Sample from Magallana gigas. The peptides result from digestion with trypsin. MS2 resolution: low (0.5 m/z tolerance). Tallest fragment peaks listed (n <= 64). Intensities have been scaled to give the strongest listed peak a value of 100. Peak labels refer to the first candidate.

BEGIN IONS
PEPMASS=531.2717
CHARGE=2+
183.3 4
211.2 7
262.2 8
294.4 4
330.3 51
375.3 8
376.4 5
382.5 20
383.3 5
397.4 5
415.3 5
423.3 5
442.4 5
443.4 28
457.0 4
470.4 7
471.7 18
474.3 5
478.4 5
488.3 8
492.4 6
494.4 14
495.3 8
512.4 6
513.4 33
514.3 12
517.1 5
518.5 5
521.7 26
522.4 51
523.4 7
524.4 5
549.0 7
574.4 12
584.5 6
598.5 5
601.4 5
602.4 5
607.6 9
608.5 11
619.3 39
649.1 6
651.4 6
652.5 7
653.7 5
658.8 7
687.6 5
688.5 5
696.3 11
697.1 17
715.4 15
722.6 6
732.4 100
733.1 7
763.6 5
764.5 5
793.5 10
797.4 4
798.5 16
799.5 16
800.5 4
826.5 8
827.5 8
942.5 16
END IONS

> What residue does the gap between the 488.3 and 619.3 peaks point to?
The observed gap, 131.0, agrees with the residue mass of methionine (M), 131.0.

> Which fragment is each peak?
330.3 y3+, 443.4 y4+, 574.4 y5+, 375.3 b3+, 488.3 b4+, 619.3 b5+, 732.4 b6+, 942.5 b8+, 601.4 b5-H2O+, 715.4 b6-NH3+, 522.4 prec-H2O++

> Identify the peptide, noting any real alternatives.
EMNIMLPIT
Estimated confidence: 99%

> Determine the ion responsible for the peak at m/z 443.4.
m/z 443.4 is assigned as y4+, that is, the last 4 residues (LPIT), charge 1+.

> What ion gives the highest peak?
m/z 732.4 represents b6+, namely the first 6 residues (EMNIML), charge 1+.

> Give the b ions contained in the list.
b3, b4, b5, b6 and b8.

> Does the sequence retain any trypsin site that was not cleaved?
Missed sites: 0.